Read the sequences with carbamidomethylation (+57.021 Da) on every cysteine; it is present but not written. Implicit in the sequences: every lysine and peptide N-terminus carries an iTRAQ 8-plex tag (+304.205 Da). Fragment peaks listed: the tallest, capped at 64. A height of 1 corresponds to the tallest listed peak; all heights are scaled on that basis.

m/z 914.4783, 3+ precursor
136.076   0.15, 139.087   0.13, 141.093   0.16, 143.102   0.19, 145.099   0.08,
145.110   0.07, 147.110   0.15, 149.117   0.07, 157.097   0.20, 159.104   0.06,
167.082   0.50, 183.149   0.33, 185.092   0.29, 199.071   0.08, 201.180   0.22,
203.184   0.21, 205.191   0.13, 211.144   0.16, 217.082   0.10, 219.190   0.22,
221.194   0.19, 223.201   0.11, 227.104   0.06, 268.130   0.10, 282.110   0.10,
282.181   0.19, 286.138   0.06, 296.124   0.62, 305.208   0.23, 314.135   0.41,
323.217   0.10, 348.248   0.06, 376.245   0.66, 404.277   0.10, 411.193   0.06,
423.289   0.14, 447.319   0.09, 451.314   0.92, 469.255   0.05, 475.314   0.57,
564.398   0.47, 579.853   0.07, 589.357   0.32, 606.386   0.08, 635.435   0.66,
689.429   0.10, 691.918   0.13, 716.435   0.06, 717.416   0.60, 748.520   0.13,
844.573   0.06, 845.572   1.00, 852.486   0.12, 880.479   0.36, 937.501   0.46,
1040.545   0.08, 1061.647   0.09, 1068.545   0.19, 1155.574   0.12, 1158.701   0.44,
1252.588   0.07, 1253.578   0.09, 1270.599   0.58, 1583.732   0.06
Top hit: AVNQYGMSDPSEPSEPIALK 0.99
PTMs: only the fixed ones
Calculated monoisotopic mass: 2740.4203 Da
Explained intensity: 78%
Bonds covered: 16 of 19
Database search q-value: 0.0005
Order taken from the database: P10-E12, S14-E15
Ions assigned: 451.314: y1; 564.398: y2; 635.435: y3; 748.520: y4; 845.572: y5; 423.289: y5^2; 1061.647: y7; 1158.701: y8; 579.853: y8^2; 376.245: b1; 475.314: b2; 589.357: b3; 717.416: b4; 880.479: b5; 937.501: b6; 1068.545: b7; 1155.574: b8; 1270.599: b9; 1583.732: b12; 1252.588: b9-H2O; 1253.578: b9-NH3; 348.248: a1; 447.319: a2; 852.486: a5; 1040.545: a7; 157.097: internal PS-CO; 167.082: internal PS-H2O; 183.149: internal PI-CO; 185.092: internal PS; 199.071: internal SE-H2O; 211.144: internal PI; 217.082: internal SE; 227.104: internal EP; 282.181: internal PIA; 296.124: internal PSE-H2O; 314.135: internal PSE; 136.076: Y immonium

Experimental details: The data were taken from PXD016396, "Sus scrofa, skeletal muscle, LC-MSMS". Sample species: Sus scrofa domesticus. The sample: run type: fraction series; strain: Duroc x Landrace x Large White crossbred; material: longissimus dorsi skeletal muscle; multiplexed diets: control (1.31% lysine), lysine deficiency (0.83% lysine), lysine rescue, pooled reference; fraction: 10. The peptides result from digestion with trypsin. Spectra were acquired by HCD fragmentation; the instrument was Orbitrap Fusion.